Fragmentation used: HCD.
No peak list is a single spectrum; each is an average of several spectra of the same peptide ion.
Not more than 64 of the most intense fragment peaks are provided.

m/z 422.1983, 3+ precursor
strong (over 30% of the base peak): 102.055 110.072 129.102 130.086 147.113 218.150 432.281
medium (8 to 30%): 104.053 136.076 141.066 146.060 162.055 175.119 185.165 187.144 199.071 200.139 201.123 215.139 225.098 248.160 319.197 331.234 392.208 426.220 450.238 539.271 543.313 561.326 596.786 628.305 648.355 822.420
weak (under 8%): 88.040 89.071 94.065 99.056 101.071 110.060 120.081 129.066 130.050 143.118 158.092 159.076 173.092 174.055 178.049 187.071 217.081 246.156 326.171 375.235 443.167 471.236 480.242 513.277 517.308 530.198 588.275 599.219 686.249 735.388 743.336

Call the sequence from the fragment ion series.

Converting the precursor at m/z 422.1983 (3+) to neutral mass gives 1263.573 Da.

Here is the y series, read from the C-terminus and starting from water plus a proton (19.018):
y1 147.113: +128.095 = K
y2 218.150: +71.037 = A
y3 331.234: +113.084 = L/I
y4 432.281: +101.047 = T
y5 561.326: +129.045 = E
y6 648.355: +87.029 = S
y7 735.388: +87.033 = S
y8 822.420: +87.032 = S
MH+ minus the last y ion: 442.16 = unidentified residues

b ions in order from the N-terminus, measured from a proton (1.007):
b 443.167: +442.160 = unidentified residues
b 530.198: +87.031 = S

So far the sequence reads (442.160 Da)SSSETLAK, with masses in place of the unread parts. Any L could be I.

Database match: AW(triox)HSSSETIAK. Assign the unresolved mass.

442.160: AW(triox)H, 442.160 by calculation
Calculated mass 1263.573 Da; observed 1263.573 Da.

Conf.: high
Marked peaks: 102.055: imm E, 110.072: imm H, 129.102: y1-18, 130.086: y1-17, 147.113: y1, 187.144: internal TI-28, 199.071: internal SE-18, 200.139: y2-18, 201.123: y2-17, 215.139: internal TI, 217.081: internal SE, 218.150: y2, 225.098: internal HS, 331.234: y3, 432.281: y4, 443.167: b3, 471.236: y9-18^2, 480.242: y9^2, 530.198: b4, 543.313: y5-18, 561.326: y5, 588.275: y10-18^2, 599.219: b5-18, 648.355: y6, 686.249: b6-18, 735.388: y7, 822.420: y8